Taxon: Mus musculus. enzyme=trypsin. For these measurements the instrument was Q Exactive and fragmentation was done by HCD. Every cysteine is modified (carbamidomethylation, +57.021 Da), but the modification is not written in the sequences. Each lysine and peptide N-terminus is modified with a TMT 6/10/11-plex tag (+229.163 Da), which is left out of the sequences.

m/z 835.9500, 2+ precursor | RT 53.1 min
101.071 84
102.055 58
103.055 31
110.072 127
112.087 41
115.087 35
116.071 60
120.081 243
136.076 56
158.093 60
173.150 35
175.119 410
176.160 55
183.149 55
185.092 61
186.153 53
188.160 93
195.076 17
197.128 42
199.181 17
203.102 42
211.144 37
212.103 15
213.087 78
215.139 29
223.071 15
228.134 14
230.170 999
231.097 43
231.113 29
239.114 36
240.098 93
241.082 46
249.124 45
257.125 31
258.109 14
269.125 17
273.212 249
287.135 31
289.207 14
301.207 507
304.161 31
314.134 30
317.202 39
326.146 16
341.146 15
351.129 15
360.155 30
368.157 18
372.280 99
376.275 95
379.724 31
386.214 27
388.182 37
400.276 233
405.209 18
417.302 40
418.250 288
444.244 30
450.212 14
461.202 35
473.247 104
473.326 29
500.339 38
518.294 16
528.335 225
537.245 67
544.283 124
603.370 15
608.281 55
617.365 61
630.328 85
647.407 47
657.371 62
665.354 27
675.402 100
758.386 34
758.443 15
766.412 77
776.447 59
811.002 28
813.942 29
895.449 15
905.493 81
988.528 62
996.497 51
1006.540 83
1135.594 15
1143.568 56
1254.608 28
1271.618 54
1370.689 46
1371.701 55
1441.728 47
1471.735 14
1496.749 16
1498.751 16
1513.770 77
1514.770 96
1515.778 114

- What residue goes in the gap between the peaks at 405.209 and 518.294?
  It works out to 113.085, which fits leucine or isoleucine (L/I) (residue mass 113.084).

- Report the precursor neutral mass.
  In daltons, 1669.885, from (m/z − 1.00728) × 2.

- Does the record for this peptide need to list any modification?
  No, none.

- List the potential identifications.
  AVQFTETFLTER - 99%

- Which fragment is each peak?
  175.119 y1, 304.161 y2, 405.209 y3, 518.294 y4, 766.412 y6, 895.449 y7, 996.497 y8, 1143.568 y9, 1271.618 y10, 1370.689 y11, 301.207 b1, 400.276 b2, 528.335 b3, 675.402 b4, 776.447 b5, 905.493 b6, 1006.540 b7, 158.093 y1-NH3, 287.135 y2-NH3, 388.182 y3-NH3, 1254.608 y10-NH3, 758.443 b5-H2O, 988.528 b7-H2O, 1135.594 b8-H2O, 273.212 a1, 372.280 a2, 500.339 a3, 647.407 a4, 197.128 LT-H2O internal, 203.102 TE-CO internal, 213.087 TE-H2O internal, 215.139 LT internal, 228.134 VQ internal, 231.097 TE internal, 231.113 FT-H2O internal, 249.124 FT internal, 101.071 immonium Q, 102.055 immonium E, 112.087 immonium R-NH3, 120.081 immonium F, 230.170 cleaved tag, 1371.701 y11 13C

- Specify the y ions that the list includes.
  y1, y2, y3, y4, y6, y7, y8, y9, y10 and y11.

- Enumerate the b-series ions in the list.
  b1, b2, b3, b4, b5, b6 and b7.